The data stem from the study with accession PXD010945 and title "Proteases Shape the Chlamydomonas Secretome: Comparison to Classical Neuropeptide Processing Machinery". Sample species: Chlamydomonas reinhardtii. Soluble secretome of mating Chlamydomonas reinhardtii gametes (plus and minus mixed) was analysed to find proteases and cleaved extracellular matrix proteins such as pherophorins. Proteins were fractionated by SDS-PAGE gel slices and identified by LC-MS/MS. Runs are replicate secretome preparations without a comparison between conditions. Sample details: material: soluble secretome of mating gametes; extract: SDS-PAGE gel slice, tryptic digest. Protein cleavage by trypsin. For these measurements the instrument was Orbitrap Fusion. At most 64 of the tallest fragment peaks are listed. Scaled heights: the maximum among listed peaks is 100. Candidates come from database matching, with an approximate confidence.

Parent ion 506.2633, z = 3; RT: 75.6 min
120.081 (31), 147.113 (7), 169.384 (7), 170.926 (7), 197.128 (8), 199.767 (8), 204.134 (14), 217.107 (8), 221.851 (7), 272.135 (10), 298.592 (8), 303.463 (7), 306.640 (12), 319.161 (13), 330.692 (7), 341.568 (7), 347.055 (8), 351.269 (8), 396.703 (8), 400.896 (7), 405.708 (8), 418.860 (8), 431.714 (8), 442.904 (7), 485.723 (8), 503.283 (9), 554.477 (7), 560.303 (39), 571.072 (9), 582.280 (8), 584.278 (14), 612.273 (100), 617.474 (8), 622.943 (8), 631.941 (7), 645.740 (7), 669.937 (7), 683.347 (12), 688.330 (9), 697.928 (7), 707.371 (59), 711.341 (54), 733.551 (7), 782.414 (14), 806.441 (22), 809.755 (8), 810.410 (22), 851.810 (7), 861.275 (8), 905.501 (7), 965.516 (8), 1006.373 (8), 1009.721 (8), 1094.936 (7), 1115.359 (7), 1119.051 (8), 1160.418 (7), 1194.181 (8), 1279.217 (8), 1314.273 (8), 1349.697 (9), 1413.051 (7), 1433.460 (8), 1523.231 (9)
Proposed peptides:
* DRPNEVVFGLADGK, 99%
Monoisotopic mass: 1515.7682 Da
Protein: Intraflagellar transport protein 172 (IFT172, Q5DM57)
Residues: 124-137
Measured neutral mass: 1515.768 Da
Stretches of unproven order: D1-R2, P3-E5, L10-A11
Explained peaks:
- 147.113: y1
- 204.134: y2
- 319.161: y3
- 503.283: y5
- 560.303: y6
- 707.371: y7
- 806.441: y8
- 905.501: y9
- 272.135: b2
- 612.273: b5
- 306.640: b5^2+
- 711.341: b6
- 810.410: b7
- 405.708: b7^2+
- 396.703: b7-H2O^2+
- 584.278: a5
- 683.347: a6
- 782.414: a7
- 120.081: imm. F